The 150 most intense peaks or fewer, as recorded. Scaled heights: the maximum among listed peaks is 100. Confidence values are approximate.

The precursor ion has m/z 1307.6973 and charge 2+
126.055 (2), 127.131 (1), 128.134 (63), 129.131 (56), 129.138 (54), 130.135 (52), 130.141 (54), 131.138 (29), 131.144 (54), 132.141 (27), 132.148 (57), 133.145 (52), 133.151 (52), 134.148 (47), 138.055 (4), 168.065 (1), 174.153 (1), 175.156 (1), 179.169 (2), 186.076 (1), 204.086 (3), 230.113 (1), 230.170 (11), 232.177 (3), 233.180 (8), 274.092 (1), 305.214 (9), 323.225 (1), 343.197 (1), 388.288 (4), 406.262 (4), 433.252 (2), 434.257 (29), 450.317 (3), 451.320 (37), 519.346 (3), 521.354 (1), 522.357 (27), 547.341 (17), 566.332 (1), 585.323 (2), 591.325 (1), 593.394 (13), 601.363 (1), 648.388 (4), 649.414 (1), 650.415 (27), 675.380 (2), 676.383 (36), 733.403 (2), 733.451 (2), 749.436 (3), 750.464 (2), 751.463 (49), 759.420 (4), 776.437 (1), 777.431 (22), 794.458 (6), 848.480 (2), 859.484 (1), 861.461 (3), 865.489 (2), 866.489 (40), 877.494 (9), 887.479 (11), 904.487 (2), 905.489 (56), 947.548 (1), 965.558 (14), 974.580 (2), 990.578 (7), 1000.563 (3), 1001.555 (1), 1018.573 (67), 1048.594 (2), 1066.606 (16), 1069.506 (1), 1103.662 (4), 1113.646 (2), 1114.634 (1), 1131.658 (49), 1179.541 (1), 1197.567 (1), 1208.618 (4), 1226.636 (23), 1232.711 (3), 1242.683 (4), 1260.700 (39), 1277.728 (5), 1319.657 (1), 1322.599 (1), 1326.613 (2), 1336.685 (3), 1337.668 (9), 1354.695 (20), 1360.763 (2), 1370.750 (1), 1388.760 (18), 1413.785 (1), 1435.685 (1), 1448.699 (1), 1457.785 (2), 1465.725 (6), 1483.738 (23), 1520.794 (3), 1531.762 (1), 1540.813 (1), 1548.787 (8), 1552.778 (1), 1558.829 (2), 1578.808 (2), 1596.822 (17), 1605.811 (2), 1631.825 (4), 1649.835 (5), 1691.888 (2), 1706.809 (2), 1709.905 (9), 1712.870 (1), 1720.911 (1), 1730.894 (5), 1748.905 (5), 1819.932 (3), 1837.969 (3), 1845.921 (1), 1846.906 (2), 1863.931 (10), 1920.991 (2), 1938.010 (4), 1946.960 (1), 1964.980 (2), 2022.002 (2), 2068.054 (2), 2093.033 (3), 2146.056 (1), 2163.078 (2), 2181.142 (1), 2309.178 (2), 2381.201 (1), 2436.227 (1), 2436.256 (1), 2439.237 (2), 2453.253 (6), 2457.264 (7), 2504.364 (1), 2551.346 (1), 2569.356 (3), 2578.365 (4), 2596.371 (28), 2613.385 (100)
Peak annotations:
mz,ion
451.32,y(1)
522.36,y(2)
593.39,y(3)
650.42,y(4)
751.46,y(5)
866.49,y(6)
965.56,y(7)
1066.61,y(8)
1226.64,y(9)
1354.70,y(10)
1483.74,y(11)
1596.82,y(12)
1709.91,y(13)
1837.97,y(14)
2068.05,y(16)
2181.14,y(17)
434.26,b(1)
547.34,b(2)
676.38,b(3)
777.43,b(4)
905.49,b(5)
1018.57,b(6)
1131.66,b(7)
1260.70,b(8)
1388.76,b(9)
1548.79,b(10)
1649.84,b(11)
1748.91,b(12)
1863.93,b(13)
1964.98,b(14)
2022.00,b(15)
2093.03,b(16)
733.45,y(5)-H2O
848.48,y(6)-H2O
947.55,y(7)-H2O
1048.59,y(8)-H2O
1208.62,y(9)-H2O
1336.69,y(10)-H2O
1337.67,y(10)-NH3
1465.73,y(11)-H2O
1578.81,y(12)-H2O
1691.89,y(13)-H2O
1920.99,y(15)-H2O
759.42,b(4)-H2O
887.48,b(5)-H2O
1000.56,b(6)-H2O
1113.65,b(7)-H2O
1114.63,b(7)-NH3
1242.68,b(8)-H2O
1370.75,b(9)-H2O
1531.76,b(10)-NH3
1631.83,b(11)-H2O
1730.89,b(12)-H2O
1845.92,b(13)-H2O
1846.91,b(13)-NH3
1946.96,b(14)-H2O
2146.06,b(17)-H2O
406.26,a(1)
519.35,a(2)
648.39,a(3)
749.44,a(4)
877.49,a(5)
990.58,a(6)
1103.66,a(7)
1232.71,a(8)
1360.76,a(9)
1520.79,a(10)
1720.91,a(12)
230.11,internal TQ
343.20,internal TQL
305.21,whole tag
127.13,tag reporter
128.13,tag reporter
129.13,tag reporter
129.14,tag reporter
130.14,tag reporter
130.14,tag reporter
131.14,tag reporter
131.14,tag reporter
132.14,tag reporter
132.15,tag reporter
133.15,tag reporter
133.15,tag reporter
134.15,tag reporter
Ranked matches:
* [TMTpro]-ELETQLLEQC[Carbamidomethyl]TVDTGAAK[TMTpro]: 0.99
Modified residues: a TMTpro tag on the N-terminus, carbamidomethylation on C10 and a TMTpro tag on K18
Molecular formula: C99[13C]14H190N24[15N]4O39S
Mass error: -0.6 ppm
Matched intensity: 84%
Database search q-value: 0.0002
Taxon: Rattus norvegicus
Measured neutral mass: 2613.380 Da
Order not shown by the fragments: none

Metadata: Biological source: Rattus norvegicus. Sample details: material: hippocampus; time: aged (70 weeks old at start); tmt mix: ethanol gavage and water gavage rats; fraction: 17. Peptides were generated by digestion with trypsin. The mass spectrometer was Q Exactive HF.